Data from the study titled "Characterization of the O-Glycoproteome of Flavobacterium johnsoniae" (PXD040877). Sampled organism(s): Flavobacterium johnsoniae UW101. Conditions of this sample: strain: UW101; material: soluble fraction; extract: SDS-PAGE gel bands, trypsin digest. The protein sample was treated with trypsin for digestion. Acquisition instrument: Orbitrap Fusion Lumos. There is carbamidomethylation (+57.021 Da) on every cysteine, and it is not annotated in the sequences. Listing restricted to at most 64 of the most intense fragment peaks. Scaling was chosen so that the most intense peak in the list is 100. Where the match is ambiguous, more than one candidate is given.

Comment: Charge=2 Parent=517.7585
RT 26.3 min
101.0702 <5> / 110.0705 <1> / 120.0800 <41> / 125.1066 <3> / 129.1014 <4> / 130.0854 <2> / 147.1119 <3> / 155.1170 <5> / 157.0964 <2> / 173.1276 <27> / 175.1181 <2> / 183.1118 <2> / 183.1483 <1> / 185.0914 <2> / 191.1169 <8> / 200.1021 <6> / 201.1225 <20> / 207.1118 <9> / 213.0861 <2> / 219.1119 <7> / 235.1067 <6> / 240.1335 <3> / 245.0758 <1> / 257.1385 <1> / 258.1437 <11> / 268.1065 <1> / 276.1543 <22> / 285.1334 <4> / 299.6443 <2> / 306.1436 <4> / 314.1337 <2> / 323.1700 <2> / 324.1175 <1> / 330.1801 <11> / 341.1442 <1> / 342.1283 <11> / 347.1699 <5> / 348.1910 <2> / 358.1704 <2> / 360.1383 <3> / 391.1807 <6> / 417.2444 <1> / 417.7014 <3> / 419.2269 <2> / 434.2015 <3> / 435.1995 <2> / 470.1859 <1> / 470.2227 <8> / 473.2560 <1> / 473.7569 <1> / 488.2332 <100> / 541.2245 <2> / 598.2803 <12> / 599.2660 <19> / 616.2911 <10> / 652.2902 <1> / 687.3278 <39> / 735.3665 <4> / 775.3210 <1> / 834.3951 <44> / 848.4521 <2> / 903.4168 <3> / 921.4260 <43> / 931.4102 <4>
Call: LSFAQPDEK (99%)
Mods: none
Precursor mass error: -5.4 ppm
Backbone bonds with an ion: 8 of 8
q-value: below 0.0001
From protein: Alpha-2-macroglobulin domain protein (Fjoh_1529, A5FJR3)
Position in protein: 1346-1354
Precursor neutral mass: 1033.502 Da
Annotation:
Q immonium: 101.0702
F immonium: 120.0800
y1-18: 129.1014
y1-17: 130.0854
y1: 147.1119
a2: 173.1276
b2-18: 183.1118
internal PD-28: 185.0914
internal FA-28: 191.1169
internal AQ: 200.1021
b2: 201.1225
internal SF-28: 207.1118
internal PD: 213.0861
internal FA: 219.1119
internal SF: 235.1067
internal DE: 245.0758
y2-18: 258.1437
y2: 276.1543
y5-18^2: 299.6443
internal SFA: 306.1436
internal PDE-18: 324.1175
b3-18: 330.1801
internal QPD: 341.1442
internal PDE: 342.1283
internal FAQ: 347.1699
b3: 348.1910
y3: 391.1807
y7^2: 417.7014
b4: 419.2269
internal SFAQ: 434.2015
internal QPDE: 470.1859
y4-18: 470.2227
y4: 488.2332
y5-18: 598.2803
y5-17: 599.2660
y5: 616.2911
y6: 687.3278
y7: 834.3951
y8-18: 903.4168
y8: 921.4260